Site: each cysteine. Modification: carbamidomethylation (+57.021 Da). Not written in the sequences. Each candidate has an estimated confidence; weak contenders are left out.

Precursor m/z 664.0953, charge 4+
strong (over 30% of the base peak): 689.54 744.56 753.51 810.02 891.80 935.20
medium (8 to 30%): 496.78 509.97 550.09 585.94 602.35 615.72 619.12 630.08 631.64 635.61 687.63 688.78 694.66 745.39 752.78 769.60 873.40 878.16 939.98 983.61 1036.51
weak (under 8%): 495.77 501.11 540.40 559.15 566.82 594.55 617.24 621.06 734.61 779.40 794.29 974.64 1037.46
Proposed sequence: DRSENSPSYLQFLQTLKEKVRD
Confidence in the match: fairly high
PTMs: none | Elemental formula: C115H185N33O39 | Calculated mass: 2652.3507 Da | Bonds covered: 6 of 21 | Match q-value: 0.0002 | From protein: Protein transport protein sec24 (sec24, Q9UUI5) | Protein positions: 905-926 | Protein's organism: Schizosaccharomyces pombe | Measured neutral mass: 2652.352 Da | Residues whose order the peaks leave open: D1-N5, S6-S8, L10-Q11, Q14-D22
Ion assignments: 540.40 y13+++, 559.15 y9++, 594.55 y14+++, 602.35 b5, 615.72 y10++, 688.78 y11++, 769.60 b13++, 873.40 b8, 1036.51 b9, 1037.46 b9 M+1

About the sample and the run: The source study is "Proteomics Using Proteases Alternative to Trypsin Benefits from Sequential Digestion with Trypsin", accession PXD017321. Taxonomy: Schizosaccharomyces pombe OY26. Experimental condition: strain: oy26; material: whole cell lysate; extract: in-gel digest with AspN. Digestion was done with Asp-N. Mass spectrometer LTQ Orbitrap Elite, fragmentation CID. Fragment m/z values are accurate only to about 0.5.